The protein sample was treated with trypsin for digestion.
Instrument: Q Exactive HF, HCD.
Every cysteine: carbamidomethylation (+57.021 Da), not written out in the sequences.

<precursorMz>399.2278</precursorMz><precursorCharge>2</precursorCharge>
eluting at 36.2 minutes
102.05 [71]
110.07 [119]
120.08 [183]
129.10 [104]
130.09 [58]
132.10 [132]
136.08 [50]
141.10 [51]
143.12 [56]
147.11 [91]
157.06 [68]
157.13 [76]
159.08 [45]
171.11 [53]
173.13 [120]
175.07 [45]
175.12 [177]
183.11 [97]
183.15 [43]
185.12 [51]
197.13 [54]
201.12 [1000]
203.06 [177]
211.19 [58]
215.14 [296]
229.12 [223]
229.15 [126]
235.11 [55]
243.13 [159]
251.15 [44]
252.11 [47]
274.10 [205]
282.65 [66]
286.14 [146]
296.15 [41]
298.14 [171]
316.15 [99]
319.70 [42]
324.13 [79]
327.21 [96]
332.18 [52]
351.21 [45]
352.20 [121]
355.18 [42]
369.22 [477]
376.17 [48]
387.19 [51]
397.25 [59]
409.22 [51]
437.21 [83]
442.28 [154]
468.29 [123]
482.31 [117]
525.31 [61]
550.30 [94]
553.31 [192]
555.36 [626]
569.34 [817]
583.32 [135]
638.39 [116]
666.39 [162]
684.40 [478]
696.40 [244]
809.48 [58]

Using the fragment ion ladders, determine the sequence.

The neutral mass is 796.441 Da for the 2+ precursor at m/z 399.2278.

Starting from water plus a proton (19.018), the y series reads from the C-terminus:
y1 175.12: +156.10 = R
y3 369.22: +194.10 = a gap that could be G + H, or P + P
y4 482.31: +113.09 = L/I
y5 569.34: +87.03 = S
What is left from the last y ion to MH+: 228.11 = a gap that could be D + L/I, or E + V, or M + P

b ladder (N-terminus first), start = proton (1.007):
b2 229.12: +228.11 = a gap that could be D + L/I, or E + V, or M + P
b3 316.15: +87.03 = S

Putting the steps together: [228.11]SL[194.10]R. This is not a full sequence. L = Leu or Ile.

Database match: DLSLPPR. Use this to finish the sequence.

228.11 Da is DL, whose residues add up to 228.111.
194.10 Da is PP, whose residues add up to 194.106.
Its calculated mass is 796.444 Da, and the precursor gives 796.441.

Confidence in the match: 85%
Labelled peaks: 175.12 y1, 201.12 a2, 229.12 b2, 298.14 b3-H2O, 316.15 b3, 351.21 y3-H2O, 352.20 y3-NH3, 369.22 y3, 482.31 y4, 569.34 y5